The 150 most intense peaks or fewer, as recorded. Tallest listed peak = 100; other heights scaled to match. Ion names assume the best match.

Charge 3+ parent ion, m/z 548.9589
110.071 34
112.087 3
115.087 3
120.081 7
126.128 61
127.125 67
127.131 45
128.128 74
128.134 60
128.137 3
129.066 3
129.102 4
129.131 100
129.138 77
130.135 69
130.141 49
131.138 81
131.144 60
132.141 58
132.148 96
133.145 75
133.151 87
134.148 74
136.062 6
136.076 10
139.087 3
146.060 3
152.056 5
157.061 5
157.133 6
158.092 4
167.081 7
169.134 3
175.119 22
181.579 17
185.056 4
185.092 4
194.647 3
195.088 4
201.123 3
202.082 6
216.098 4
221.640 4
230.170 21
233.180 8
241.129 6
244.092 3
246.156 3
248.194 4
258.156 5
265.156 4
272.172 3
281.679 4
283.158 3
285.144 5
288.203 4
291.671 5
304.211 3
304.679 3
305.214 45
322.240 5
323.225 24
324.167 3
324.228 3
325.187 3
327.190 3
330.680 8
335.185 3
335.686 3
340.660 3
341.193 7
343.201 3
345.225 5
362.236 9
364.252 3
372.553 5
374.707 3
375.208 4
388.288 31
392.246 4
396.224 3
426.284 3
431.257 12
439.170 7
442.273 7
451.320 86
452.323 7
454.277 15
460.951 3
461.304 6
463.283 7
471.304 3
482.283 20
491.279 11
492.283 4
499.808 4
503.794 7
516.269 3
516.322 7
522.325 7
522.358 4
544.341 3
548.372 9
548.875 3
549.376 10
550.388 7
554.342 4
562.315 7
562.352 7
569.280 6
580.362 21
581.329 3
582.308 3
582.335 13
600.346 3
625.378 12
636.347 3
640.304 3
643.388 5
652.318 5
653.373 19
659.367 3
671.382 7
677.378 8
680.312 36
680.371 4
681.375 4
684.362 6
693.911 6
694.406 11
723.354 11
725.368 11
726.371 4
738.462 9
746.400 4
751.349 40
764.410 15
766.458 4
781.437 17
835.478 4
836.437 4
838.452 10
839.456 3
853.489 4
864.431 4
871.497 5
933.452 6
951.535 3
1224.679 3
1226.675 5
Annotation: y1 (175.119), y2 (272.172), y5 (680.312), y5^2 (340.660), y6 (751.349), y7 (864.431), b4 (781.437), y1-NH3 (158.092), y5-H3PO4 (582.335), y5-H3PO4^2 (291.671), y6-H3PO4 (653.373), y6-H3PO4^2 (327.190), y7-H3PO4 (766.458), imm. R-NH3 (112.087), imm. Y (136.076), whole tag (305.214), tag reporter (126.128), tag reporter (127.125), tag reporter (127.131), tag reporter (128.128), tag reporter (128.134), tag reporter (128.137), tag reporter (129.131), tag reporter (129.138), tag reporter (130.135), tag reporter (130.141), tag reporter (131.138), tag reporter (131.144), tag reporter (132.141), tag reporter (132.148), tag reporter (133.145), tag reporter (133.151), tag reporter (134.148)
Candidate: [TMTpro]-AIYELAIS[Phospho]QPR, 85%; something else, 15%
PTMs: a TMTpro tag on the N-terminus and phosphorylation on S8
Theoretical neutral mass: 1643.8609 Da
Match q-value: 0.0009
From protein: Crooked neck-like protein 1 (CRNKL1, Q9BZJ0)
Residues: 661-671
Species: Homo sapiens
Residues whose order the peaks leave open: A1-E4, I7-Q9

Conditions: Origin (species): Homo sapiens. Sample conditions: material: cortical organoids. Digestion of the proteins employed trypsin. Acquired on Orbitrap Fusion Lumos with HCD.